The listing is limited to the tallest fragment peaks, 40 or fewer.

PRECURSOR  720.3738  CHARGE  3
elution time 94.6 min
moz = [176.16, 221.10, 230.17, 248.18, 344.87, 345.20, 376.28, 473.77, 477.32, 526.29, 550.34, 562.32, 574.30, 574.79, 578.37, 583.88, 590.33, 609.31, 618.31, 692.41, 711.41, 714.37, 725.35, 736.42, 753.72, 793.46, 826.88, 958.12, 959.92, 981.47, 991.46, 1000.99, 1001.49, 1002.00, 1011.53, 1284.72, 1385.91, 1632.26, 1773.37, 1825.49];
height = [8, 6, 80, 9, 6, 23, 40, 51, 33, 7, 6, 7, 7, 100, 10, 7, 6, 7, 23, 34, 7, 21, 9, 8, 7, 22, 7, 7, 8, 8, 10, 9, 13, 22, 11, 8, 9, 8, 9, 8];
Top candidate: [TMT6plex]-DK[TMT6plex]EDSDSMTNTTK[TMT6plex] - confident
Mods: a TMT 6/10/11-plex tag on the N-terminus, a TMT 6/10/11-plex tag on K2 and a TMT 6/10/11-plex tag on K13 | Elemental formula: C80[13C]12H154N19[15N]3O34S | Precursor mass error: -1.7 ppm | Intensity explained: 68% | Protein match: Protein AHNAK2 (AHNAK2, Q8IVF2) | Position in protein: 635-647 | Taxon: Homo sapiens | Observed mass: 2158.100 Da | Order not shown by the fragments: K2-D4, S5-D6
Peaks accounted for: 574.79 -> b6²⁺, 230.17 -> tag ion, 473.77 -> b4²⁺, 376.28 -> y1, 692.41 -> y4, 477.32 -> y2, 618.31 -> b7²⁺, 345.20 -> b1, 793.46 -> y5, 714.37 -> precursor-H2O³⁺, 1011.53 -> y7, 578.37 -> y3, 725.35 -> b9-H2O²⁺, 609.31 -> b7-H2O²⁺

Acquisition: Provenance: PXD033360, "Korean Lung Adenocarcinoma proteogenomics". Sample: Homo sapiens. Experimental condition: material: lung tissue; clinical group: never-smoker lung adenocarcinoma without EGFR or ALK alteration; extract: tryptic peptides, high-pH reversed-phase fraction, global proteome; fraction: 24. Peptides were produced with trypsin as the protease. Setup: Q Exactive, HCD.